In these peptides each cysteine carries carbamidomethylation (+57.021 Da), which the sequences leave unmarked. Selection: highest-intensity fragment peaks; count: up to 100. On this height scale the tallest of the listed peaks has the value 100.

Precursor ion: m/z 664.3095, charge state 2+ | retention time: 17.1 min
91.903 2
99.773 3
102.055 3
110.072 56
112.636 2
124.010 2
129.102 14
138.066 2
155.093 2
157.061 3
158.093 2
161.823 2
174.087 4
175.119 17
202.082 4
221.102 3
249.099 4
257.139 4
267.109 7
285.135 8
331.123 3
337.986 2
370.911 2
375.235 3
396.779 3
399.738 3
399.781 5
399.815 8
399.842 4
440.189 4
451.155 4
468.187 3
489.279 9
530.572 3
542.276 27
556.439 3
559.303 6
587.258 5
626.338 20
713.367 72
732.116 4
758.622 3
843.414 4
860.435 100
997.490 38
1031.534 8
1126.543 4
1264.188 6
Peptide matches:
1. NSEHFSHNTVR 0.99
Modified residues: none; Error: -1.6 ppm; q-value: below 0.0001; Neutral mass: 1326.604 Da; Stretches of unproven order: N1-S2, T9-V10
Peak identities: y(7) (860.435); y(6) (713.367); immonium H (110.072); y(8) (997.490); y(5) (626.338); y(1) (175.119); y(4) (489.279); HF internal (285.135); EH internal (267.109); b(2) (202.082); b(4)-NH3 (451.155); y(9) (1126.543); a(2) (174.087); EH-H2O internal (249.099); y(7)-NH3 (843.414); HF-CO internal (257.139); a(4) (440.189); immonium E (102.055); y(3) (375.235); b(3) (331.123); b(4) (468.187); y(1)-NH3 (158.093)

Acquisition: The sample material stems from Schistosoma mansoni. Sample details: material: esophageal fragment; time: adult, 45 days after mouse infection. The proteins underwent trypsin digestion.